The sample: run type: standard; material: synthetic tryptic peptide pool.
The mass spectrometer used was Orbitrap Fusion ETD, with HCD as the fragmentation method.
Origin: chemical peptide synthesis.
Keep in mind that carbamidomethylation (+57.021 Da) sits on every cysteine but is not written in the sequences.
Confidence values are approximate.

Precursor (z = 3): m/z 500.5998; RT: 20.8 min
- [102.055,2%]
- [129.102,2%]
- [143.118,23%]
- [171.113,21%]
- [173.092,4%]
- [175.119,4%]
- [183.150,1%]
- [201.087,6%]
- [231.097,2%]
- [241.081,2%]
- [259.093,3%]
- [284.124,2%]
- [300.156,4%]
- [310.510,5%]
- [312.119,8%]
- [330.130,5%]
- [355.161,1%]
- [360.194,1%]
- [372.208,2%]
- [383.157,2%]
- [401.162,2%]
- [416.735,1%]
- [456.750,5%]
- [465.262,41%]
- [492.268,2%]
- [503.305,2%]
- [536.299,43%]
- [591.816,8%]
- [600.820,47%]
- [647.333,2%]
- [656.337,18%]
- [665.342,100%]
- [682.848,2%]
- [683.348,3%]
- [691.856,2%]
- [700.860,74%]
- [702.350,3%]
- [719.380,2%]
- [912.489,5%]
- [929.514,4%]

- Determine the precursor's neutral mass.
  1498.778 Da [(m/z − 1.00728) × 3].

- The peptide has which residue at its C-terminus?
  R = arginine.

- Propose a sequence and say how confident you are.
  VAEEAAPLSETARR - almost certain, 99%

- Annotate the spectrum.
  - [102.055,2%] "imm. E"
- [129.102,2%] "unassigned"
- [143.118,23%] "a2"
- [171.113,21%] "b2"
- [173.092,4%] "internal TA"
- [175.119,4%] "y1"
- [183.150,1%] "unassigned"
- [201.087,6%] "internal AE"
- [231.097,2%] "internal ET"
- [241.081,2%] "internal EE-H2O"
- [259.093,3%] "internal EE"
- [284.124,2%] "unassigned"
- [300.156,4%] "b3"
- [310.510,5%] "unassigned"
- [312.119,8%] "internal AEE-H2O"
- [330.130,5%] "internal AEE"
- [355.161,1%] "unassigned"
- [360.194,1%] "y6(2+)"
- [372.208,2%] "unassigned"
- [383.157,2%] "unassigned"
- [401.162,2%] "internal AEEA"
- [416.735,1%] "y7(2+)"
- [456.750,5%] "y8-NH3(2+)"
- [465.262,41%] "y8(2+)"
- [492.268,2%] "y9-NH3(2+)"
- [503.305,2%] "y4"
- [536.299,43%] "y10(2+)"
- [591.816,8%] "y11-H2O(2+)"
- [600.820,47%] "y11(2+)"
- [647.333,2%] "unassigned"
- [656.337,18%] "y12-H2O(2+)"
- [665.342,100%] "y12(2+)"
- [682.848,2%] "unassigned"
- [683.348,3%] "unassigned"
- [691.856,2%] "y13-H2O(2+)"
- [700.860,74%] "y13(2+)"
- [702.350,3%] "y6-NH3"
- [719.380,2%] "y6"
- [912.489,5%] "y8-NH3"
- [929.514,4%] "y8"

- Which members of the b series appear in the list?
  b2 and b3.